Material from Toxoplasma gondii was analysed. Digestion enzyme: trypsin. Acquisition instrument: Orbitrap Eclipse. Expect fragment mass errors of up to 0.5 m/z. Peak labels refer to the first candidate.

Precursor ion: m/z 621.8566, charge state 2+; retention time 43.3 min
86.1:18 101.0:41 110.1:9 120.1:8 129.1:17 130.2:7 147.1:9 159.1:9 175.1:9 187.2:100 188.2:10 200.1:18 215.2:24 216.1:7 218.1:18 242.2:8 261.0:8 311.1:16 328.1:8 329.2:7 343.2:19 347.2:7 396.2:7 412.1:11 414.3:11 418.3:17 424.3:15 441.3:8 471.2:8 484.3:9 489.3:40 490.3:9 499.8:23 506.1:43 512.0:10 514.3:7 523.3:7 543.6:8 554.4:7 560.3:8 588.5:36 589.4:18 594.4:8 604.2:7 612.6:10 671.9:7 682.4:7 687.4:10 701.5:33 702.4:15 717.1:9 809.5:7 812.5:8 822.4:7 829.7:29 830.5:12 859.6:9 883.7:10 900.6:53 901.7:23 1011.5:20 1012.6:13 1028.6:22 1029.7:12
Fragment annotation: a2 = 187.2; y9 = 900.6; y5 = 489.3; y6 = 588.5; y7 = 701.5; y8 = 829.7; b2 = 215.2; y9 M+1 = 901.7; y10 = 1028.6; b3 = 343.2; y2 = 218.1; imm. L/I = 86.1; y6 M+1 = 589.4; y4 = 418.3; y7 M+1 = 702.4; y8 M+1 = 830.5; y10 M+1 = 1029.7; b4 = 414.3; y5 M+1 = 490.3; y1 = 147.1; y8-NH3 = 812.5; y3 = 347.2; b4-H2O = 396.2; a5 = 514.3
Sequence: TLQAQLVAAEAK [confident, 99%]
PTMs: none
Molecular formula: C54H95N15O18
Precursor mass error: +0.6 ppm
Matched intensity: 54%
Bond coverage: 10 of 11
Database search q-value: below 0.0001
Species: Toxoplasma gondii
Measured neutral mass: 1241.699 Da
Stretches of unproven order: T1-L2